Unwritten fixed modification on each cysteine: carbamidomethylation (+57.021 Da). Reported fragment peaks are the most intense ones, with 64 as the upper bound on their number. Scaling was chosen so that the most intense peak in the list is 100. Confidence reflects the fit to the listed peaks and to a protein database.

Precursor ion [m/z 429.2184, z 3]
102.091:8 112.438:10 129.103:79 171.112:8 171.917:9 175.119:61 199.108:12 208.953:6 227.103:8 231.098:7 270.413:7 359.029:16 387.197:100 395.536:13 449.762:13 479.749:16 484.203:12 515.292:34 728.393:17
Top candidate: TPETENVKPDR
How sure: high
Modifications: none
Theoretical neutral mass: 1284.6310 Da
Mass error: +1.8 ppm
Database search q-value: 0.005
From protein: Arginine--tRNA ligase (argS, S6A824)
Position in protein: 191-201
Precursor neutral mass: 1284.633 Da
Peak assignments: 175.119 y1, 387.197 y3, 515.292 y4, 728.393 y6, 479.749 y8++, 395.536 y10+++, 199.108 b2, 171.112 a2, 227.103 int. PE, 231.098 int. ET

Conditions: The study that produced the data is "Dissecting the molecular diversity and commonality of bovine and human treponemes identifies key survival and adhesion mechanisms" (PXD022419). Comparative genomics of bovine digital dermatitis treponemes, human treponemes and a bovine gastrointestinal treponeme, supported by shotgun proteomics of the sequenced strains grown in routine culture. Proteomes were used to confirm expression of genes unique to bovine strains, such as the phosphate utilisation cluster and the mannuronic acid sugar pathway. Sample details: organism: Treponema pedis; material: cell pellet. The sample was digested using trypsin. What were the spectra measured on? Q Exactive.